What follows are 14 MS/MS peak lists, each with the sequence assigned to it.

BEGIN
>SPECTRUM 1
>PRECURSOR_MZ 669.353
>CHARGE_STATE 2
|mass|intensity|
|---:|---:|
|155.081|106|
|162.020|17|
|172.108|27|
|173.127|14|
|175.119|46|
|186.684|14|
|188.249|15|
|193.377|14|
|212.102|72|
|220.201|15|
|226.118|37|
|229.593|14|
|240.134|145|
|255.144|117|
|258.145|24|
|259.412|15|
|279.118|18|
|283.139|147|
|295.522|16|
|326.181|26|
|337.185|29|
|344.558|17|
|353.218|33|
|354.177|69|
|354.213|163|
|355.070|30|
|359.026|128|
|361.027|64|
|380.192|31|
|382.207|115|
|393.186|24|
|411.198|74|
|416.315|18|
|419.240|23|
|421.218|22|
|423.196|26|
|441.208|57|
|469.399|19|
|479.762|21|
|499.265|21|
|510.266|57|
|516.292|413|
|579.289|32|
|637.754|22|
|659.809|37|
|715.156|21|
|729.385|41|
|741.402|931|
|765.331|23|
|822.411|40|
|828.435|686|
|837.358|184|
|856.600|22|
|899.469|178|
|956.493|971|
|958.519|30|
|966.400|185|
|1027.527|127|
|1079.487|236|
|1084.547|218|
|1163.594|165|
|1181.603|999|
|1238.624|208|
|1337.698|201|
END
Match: VGPGAGASPGAPPFR
Match confidence: 99%
Identified fragments: {"155.08": "int(GP)", "175.12": "y1", "212.10": "int(GPG)", "226.12": "int(PGA)", "283.14": "int(GPGA)", "354.18": "int(PGAGA)", "354.21": "a5", "382.21": "b5", "419.24": "y3", "421.22": "b6-18", "441.21": "int(PGAGAS)", "499.27": "y4-17", "510.27": "b7", "516.29": "y4", "579.29": "b8-18", "741.40": "y7", "822.41": "b11", "828.44": "y8", "899.47": "y9", "956.49": "y10", "1027.53": "y11", "1084.55": "y12", "1181.60": "y13", "1238.62": "y14", "1337.70": "prec"}

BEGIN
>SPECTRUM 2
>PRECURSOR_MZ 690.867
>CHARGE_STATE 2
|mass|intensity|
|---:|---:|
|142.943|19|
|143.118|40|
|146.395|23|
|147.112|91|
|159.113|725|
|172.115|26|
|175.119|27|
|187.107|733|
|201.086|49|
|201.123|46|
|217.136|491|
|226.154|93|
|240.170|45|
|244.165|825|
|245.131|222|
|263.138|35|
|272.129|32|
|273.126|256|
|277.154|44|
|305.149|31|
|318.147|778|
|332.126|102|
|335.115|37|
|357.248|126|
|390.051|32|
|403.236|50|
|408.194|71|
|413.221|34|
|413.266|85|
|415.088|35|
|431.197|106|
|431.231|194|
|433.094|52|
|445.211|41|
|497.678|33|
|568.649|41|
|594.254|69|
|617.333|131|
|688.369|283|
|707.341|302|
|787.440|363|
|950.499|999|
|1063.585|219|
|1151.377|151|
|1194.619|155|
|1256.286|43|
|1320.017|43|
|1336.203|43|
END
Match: SVMLYVAEMIPK
Match confidence: 99%
Identified fragments: {"147.11": "y1", "159.11": "a2", "187.11": "b2", "201.09": "int(AE)", "217.14": "int(ML-28)", "226.15": "y2-18", "244.17": "y2", "245.13": "int(ML)", "263.14": "int(YV)", "277.15": "int(LY)", "318.15": "b3", "332.13": "int(AEM)", "357.25": "y3", "403.24": "a4", "408.19": "int(MLY)", "413.22": "b4-18", "431.20": "int(VAEM)", "431.23": "b4", "445.21": "int(AEMI)", "617.33": "y5", "688.37": "y6", "787.44": "y7", "950.50": "y8", "1063.59": "y9", "1194.62": "y10"}

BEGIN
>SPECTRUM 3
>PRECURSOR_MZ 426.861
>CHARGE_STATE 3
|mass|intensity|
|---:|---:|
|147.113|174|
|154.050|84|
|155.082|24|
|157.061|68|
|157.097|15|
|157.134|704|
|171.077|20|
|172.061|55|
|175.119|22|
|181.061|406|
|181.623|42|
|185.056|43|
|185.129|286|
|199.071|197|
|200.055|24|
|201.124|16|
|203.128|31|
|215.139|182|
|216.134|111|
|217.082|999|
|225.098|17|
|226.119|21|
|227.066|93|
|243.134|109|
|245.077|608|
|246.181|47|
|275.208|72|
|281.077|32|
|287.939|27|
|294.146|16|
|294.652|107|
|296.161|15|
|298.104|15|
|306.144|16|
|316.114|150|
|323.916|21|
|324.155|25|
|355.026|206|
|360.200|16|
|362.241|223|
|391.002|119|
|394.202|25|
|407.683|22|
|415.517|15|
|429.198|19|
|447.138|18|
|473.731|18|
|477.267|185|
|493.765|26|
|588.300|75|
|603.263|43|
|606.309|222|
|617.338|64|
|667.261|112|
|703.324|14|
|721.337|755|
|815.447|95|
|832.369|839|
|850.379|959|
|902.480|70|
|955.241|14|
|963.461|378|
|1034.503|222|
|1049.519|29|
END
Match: DEALEDEDSKK
Match confidence: 99%
Identified fragments: {"147.11": "y1", "157.13": "int(AL-28)", "181.62": "y3^2", "185.13": "int(AL)", "215.14": "int(LE-28)", "216.13": "int(SK)", "217.08": "a2", "227.07": "b2-18", "243.13": "int(LE)", "245.08": "b2", "275.21": "y2", "294.65": "y5-18^2", "298.10": "b3-18", "316.11": "b3", "362.24": "y3", "429.20": "b4", "447.14": "int(DEDS)", "477.27": "y4", "588.30": "y5-18", "606.31": "y5", "703.32": "y6-18", "721.34": "y6", "832.37": "y7-18", "850.38": "y7", "963.46": "y8", "1034.50": "y9"}

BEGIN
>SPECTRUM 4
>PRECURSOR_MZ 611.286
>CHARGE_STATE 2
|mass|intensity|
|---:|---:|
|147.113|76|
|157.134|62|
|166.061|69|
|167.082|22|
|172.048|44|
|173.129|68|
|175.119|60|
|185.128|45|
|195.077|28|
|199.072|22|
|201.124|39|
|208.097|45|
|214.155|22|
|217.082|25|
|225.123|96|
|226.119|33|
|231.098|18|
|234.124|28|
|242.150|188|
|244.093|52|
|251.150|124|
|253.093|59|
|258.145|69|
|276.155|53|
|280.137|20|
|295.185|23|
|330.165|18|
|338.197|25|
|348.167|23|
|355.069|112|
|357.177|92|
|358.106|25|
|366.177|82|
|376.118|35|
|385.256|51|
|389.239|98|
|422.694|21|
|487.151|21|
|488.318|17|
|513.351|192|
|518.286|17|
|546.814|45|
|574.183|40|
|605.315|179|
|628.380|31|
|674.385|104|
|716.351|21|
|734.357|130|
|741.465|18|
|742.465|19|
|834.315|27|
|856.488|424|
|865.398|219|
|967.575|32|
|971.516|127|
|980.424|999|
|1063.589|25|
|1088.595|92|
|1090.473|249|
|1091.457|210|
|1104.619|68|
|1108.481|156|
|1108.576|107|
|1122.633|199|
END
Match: IQDMESELEK
Match confidence: 99%
Identified fragments: {"147.11": "y1", "199.07": "int(ES-18)", "214.16": "a2", "217.08": "int(ES)", "225.12": "b2-17", "242.15": "b2", "244.09": "int(QD)", "258.15": "y2-18", "276.16": "y2", "330.17": "int(SEL)", "357.18": "b3", "358.11": "int(DME-18)", "376.12": "int(DME)", "389.24": "y3", "518.29": "y4", "605.32": "y5", "716.35": "y6-18", "734.36": "y6", "865.40": "y7", "980.42": "y8", "1090.47": "y9-18", "1091.46": "y9-17", "1108.48": "y9"}

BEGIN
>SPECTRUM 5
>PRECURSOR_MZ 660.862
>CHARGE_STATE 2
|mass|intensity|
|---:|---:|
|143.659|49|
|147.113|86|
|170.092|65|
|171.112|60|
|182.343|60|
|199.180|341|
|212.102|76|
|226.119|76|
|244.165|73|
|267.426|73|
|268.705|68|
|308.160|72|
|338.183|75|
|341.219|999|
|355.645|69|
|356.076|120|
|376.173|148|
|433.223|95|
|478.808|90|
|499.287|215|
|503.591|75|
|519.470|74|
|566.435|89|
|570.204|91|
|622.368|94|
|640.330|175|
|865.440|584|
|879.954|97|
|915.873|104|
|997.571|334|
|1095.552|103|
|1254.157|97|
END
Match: LLGTAPQPSDPPK
Match confidence: 90%
Identified fragments: {"147.11": "y1", "171.11": "int(LG)", "199.18": "a2", "226.12": "int(PQ)", "244.17": "y2", "341.22": "y3", "433.22": "y8^2", "640.33": "y6", "865.44": "y8"}

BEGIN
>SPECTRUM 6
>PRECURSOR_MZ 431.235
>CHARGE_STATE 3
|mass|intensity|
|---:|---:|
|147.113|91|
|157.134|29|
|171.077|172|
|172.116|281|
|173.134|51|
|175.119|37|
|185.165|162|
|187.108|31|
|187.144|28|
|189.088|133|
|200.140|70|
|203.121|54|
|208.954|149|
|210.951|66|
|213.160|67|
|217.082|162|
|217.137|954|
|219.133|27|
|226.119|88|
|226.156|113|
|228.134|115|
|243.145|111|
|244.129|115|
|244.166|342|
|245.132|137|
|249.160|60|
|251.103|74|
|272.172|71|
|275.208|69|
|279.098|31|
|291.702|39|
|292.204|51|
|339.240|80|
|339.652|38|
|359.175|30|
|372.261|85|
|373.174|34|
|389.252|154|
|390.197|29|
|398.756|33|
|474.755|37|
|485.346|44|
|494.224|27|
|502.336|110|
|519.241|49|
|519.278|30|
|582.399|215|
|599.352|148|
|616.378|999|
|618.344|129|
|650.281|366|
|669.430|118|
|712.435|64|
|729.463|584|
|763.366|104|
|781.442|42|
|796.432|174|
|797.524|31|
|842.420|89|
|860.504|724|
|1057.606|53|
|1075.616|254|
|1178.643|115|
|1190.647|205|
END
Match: TDYDKSPLKPK
Match confidence: 99%
Identified fragments: {"147.11": "y1", "189.09": "a2", "217.08": "b2", "226.16": "y2-18", "244.17": "y2", "291.70": "y5^2", "372.26": "y3", "485.35": "y4", "582.40": "y5", "669.43": "y6", "797.52": "y7", "1057.61": "y9-18", "1075.62": "y9", "1190.65": "y10"}

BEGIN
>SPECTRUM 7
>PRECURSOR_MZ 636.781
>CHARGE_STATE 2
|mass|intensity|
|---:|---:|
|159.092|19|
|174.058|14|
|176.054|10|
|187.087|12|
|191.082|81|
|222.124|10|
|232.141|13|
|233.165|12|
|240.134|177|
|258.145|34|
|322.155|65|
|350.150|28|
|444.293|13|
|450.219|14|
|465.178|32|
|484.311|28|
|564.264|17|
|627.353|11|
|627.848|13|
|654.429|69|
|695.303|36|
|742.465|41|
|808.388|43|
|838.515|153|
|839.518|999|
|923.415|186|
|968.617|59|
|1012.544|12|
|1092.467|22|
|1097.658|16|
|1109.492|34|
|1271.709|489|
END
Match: YWDLMNSSEK
Match confidence: 99%
Identified fragments: {"159.09": "immonium W", "258.15": "y2-18", "322.16": "a2", "350.15": "b2", "450.22": "y4", "465.18": "b3", "564.26": "y5", "695.30": "y6", "808.39": "y7", "923.42": "y8", "1092.47": "y9-17", "1109.49": "y9"}

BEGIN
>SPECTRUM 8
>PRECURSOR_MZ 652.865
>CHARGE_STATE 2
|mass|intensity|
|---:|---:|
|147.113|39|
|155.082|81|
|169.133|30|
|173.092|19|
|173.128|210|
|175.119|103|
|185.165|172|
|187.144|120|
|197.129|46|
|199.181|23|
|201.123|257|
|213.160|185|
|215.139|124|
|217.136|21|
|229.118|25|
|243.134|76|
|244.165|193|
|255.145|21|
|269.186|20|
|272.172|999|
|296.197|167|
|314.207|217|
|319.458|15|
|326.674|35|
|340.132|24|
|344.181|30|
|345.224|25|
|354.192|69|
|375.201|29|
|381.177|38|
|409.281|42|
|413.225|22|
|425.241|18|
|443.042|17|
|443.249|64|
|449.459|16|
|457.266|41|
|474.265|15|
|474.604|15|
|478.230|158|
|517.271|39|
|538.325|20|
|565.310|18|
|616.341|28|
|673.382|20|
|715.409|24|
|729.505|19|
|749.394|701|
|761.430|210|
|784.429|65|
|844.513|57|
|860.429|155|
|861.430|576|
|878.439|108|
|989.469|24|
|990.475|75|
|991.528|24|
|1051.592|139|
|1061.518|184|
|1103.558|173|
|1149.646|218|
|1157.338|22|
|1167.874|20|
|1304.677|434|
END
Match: VLTIEPPPADPR
Match confidence: 99%
Identified fragments: {"175.12": "y1", "185.17": "a2", "187.14": "int(LT-28)", "197.13": "int(LT-18)", "213.16": "b2", "215.14": "int(LT)", "243.13": "int(IE)", "255.15": "y2-17", "272.17": "y2", "296.20": "b3-18", "314.21": "b3", "326.67": "y6^2", "344.18": "int(TIE)", "375.20": "y7^2", "381.18": "int(PPAD)", "409.28": "b4-18", "457.27": "int(LTIE)", "478.23": "int(PPPAD)", "538.33": "b5-18", "749.39": "y7", "860.43": "y8-18", "878.44": "y8", "991.53": "y9"}

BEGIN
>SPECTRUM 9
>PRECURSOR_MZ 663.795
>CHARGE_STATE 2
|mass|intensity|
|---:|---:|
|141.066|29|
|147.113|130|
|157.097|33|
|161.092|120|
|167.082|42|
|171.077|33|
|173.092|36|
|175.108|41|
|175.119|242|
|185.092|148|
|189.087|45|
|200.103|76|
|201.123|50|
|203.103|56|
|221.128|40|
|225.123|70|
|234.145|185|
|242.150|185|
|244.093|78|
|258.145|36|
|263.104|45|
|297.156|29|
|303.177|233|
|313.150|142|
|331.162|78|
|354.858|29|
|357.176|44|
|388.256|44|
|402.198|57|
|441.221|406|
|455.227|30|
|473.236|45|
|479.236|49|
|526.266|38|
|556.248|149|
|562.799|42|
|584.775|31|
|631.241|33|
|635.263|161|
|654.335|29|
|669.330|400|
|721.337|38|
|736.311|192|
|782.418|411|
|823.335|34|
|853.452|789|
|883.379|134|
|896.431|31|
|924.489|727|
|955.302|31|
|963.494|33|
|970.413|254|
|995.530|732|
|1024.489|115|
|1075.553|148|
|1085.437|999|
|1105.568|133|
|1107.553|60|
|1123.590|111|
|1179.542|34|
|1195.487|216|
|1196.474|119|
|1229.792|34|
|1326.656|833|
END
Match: IQDSFTSEEDR
Match confidence: 99%
Identified fragments: {"175.12": "y1", "225.12": "b2-17", "242.15": "b2", "357.18": "b3", "635.26": "y5", "736.31": "y6", "883.38": "y7", "970.41": "y8", "1085.44": "y9", "1195.49": "y10-18", "1196.47": "y10-17"}

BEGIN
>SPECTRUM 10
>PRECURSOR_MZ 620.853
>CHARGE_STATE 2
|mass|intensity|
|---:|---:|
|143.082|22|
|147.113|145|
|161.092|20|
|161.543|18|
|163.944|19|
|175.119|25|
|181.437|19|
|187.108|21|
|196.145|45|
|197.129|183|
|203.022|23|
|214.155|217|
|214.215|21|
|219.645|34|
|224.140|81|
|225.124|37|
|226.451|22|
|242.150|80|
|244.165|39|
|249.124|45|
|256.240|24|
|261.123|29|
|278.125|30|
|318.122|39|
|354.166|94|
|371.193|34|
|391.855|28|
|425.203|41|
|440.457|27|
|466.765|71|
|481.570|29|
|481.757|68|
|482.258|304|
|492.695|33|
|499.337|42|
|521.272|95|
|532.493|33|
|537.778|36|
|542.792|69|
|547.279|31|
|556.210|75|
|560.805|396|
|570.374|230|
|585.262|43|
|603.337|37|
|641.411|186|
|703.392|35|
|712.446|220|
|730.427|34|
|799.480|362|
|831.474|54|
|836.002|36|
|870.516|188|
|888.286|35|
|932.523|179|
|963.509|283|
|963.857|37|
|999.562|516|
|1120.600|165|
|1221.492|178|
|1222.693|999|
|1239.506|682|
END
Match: QIEASAAAVRPK
Match confidence: 99%
Identified fragments: {"147.11": "y1", "214.16": "a2", "224.14": "b2-18", "225.12": "b2-17", "242.15": "b2", "244.17": "y2", "354.17": "b3-17", "371.19": "b3", "425.20": "b4-17", "499.34": "y4", "570.37": "y5", "641.41": "y6", "712.45": "y7", "799.48": "y8", "870.52": "y9", "999.56": "y10"}

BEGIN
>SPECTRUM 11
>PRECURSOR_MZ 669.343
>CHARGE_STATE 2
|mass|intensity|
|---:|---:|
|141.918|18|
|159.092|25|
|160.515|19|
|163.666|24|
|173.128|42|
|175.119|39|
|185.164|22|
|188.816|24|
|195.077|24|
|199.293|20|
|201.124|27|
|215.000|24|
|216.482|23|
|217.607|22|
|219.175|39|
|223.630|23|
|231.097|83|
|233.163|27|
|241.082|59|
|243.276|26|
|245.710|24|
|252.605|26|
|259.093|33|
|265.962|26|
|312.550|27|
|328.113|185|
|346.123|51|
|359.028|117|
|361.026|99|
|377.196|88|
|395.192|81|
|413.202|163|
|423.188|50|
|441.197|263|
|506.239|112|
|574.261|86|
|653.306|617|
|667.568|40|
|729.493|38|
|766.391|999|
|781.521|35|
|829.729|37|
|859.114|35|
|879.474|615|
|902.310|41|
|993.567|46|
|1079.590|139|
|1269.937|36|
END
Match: EESLLLFEAMR
Match confidence: 99%
Identified fragments: {"173.13": "int(SL-28)", "175.12": "y1", "201.12": "int(SL)", "231.10": "a2", "241.08": "b2-18", "259.09": "b2", "328.11": "b3-18", "346.12": "b3", "377.20": "y3", "441.20": "b4-18", "506.24": "y4", "653.31": "y5", "766.39": "y6", "879.47": "y7", "1079.59": "y9"}

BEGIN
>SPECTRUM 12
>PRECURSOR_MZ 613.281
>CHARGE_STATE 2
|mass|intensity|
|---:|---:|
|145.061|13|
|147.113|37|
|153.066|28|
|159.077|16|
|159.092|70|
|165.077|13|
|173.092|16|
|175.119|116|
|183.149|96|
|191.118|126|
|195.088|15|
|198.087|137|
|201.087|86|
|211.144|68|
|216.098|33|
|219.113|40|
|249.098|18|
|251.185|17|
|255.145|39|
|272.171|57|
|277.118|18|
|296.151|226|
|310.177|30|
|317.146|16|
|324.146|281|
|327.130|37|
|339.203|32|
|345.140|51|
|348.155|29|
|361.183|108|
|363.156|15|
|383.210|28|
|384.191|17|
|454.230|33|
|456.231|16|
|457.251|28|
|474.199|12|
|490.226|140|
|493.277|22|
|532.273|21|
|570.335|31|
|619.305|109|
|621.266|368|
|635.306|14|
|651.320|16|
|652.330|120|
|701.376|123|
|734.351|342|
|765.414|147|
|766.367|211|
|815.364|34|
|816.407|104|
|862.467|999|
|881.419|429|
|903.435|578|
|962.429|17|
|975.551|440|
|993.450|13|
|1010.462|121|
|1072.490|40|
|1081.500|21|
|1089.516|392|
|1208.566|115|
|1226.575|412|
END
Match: GSAEFLMEGER
Match confidence: 99%
Identified fragments: {"145.06": "b2", "175.12": "y1", "198.09": "b3-18", "216.10": "b3", "317.15": "a4", "327.13": "b4-18", "345.14": "b4", "348.16": "int(AEF)", "361.18": "y3", "474.20": "b5-18", "490.23": "y4", "621.27": "y5", "734.35": "y6", "881.42": "y7", "1010.46": "y8", "1081.50": "y9"}

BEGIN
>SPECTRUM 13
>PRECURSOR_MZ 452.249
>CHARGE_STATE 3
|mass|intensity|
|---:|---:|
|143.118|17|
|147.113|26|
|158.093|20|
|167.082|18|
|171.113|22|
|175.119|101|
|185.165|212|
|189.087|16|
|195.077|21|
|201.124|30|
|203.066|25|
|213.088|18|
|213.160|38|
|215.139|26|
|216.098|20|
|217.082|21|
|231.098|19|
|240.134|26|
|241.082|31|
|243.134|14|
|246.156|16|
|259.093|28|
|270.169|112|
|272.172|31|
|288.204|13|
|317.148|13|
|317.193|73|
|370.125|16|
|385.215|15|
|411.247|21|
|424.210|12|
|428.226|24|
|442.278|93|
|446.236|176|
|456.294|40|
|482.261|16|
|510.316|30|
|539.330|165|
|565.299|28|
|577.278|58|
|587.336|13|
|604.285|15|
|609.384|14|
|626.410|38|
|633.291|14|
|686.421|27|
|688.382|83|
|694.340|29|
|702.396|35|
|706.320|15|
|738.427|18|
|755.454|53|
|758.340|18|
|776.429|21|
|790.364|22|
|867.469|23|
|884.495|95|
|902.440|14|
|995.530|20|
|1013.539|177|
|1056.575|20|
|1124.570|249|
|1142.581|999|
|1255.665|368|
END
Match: VIEEEEVVRPR
Match confidence: 99%
Identified fragments: {"158.09": "y1-17", "175.12": "y1", "185.17": "a2", "213.16": "b2", "215.14": "int(IE-28)", "231.10": "int(EE-28)", "241.08": "int(EE-18)", "243.13": "int(IE)", "259.09": "int(EE)", "272.17": "y2", "411.25": "y3-17", "510.32": "y4-17", "609.38": "y5-17", "626.41": "y5", "738.43": "y6-17", "755.45": "y6", "867.47": "y7-17", "884.50": "y7", "995.53": "y8-18", "1013.54": "y8", "1124.57": "y9-18", "1142.58": "y9", "1255.67": "y10"}

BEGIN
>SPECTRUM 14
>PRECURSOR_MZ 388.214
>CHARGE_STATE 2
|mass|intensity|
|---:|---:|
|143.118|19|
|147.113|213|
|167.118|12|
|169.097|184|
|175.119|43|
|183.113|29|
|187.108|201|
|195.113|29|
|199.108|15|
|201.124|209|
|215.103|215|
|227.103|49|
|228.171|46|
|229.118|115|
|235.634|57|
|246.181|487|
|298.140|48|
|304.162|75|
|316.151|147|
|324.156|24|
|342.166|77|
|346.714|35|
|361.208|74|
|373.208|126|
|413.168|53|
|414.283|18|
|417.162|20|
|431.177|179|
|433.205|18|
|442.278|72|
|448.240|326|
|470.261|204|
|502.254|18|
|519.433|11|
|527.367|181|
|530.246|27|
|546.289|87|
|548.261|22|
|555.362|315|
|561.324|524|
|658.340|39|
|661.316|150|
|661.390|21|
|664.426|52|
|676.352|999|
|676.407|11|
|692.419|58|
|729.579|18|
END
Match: VDISDVK
Match confidence: 99%
Identified fragments: {"147.11": "y1", "183.11": "int(IS-18)", "187.11": "a2", "201.12": "int(IS)", "215.10": "b2", "228.17": "y2-18", "229.12": "int(DI)", "246.18": "y2", "298.14": "int(DIS-18)", "316.15": "int(DIS)", "361.21": "y3", "431.18": "int(DISD)", "448.24": "y4", "502.25": "a5", "530.25": "b5", "561.32": "y5", "658.34": "y6-18", "676.35": "y6"}

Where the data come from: organism=Mus musculus. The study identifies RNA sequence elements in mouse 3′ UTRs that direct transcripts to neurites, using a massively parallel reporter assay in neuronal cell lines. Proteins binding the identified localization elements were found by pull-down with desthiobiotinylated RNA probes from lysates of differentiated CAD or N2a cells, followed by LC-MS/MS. Protein cleavage by trypsin. Mass spectrometer used: Q Exactive HF. Where isotope peaks gave a fragment's charge, it was converted to its singly charged m/z.